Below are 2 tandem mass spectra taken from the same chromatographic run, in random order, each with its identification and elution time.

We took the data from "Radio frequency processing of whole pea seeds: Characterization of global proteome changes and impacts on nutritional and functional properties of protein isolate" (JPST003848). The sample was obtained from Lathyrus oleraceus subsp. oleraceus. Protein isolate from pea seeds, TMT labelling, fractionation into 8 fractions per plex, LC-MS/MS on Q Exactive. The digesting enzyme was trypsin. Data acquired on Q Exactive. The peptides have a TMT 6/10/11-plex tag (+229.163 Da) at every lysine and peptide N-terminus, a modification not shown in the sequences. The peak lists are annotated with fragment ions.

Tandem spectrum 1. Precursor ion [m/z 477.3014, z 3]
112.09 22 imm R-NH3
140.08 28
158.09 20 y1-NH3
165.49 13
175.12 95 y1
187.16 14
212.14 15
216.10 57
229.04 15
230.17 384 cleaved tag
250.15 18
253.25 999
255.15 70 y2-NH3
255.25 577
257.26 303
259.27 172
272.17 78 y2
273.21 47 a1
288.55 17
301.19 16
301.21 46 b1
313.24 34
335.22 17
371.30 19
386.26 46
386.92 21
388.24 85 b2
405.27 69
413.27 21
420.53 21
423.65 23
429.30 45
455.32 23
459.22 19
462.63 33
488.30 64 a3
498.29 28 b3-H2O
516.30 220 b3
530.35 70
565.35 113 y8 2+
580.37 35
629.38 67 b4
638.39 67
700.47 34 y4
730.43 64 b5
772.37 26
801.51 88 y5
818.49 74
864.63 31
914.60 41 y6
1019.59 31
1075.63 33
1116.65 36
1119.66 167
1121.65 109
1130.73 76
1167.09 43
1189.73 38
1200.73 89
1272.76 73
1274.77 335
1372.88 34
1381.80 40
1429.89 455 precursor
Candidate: ASQLTAKPR
Match probability: 99%
Retention time: 28.9 min

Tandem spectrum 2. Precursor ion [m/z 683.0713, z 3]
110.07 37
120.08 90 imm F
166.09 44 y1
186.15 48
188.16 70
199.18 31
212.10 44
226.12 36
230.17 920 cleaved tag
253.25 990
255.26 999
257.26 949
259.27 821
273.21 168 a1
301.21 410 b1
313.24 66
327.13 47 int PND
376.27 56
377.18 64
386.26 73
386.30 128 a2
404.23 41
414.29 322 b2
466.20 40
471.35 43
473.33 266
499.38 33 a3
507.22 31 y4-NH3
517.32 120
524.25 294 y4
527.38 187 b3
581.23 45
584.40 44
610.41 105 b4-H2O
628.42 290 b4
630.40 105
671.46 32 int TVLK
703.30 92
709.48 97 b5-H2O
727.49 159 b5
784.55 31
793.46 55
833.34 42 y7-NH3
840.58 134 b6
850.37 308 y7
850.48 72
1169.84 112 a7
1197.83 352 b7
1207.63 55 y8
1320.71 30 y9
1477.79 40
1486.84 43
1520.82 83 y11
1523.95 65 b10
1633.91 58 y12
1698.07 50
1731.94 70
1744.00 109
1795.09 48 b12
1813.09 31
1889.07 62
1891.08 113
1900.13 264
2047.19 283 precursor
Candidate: AILTVLKPNDRDSF
Match probability: 99%
Retention time: 63.7 min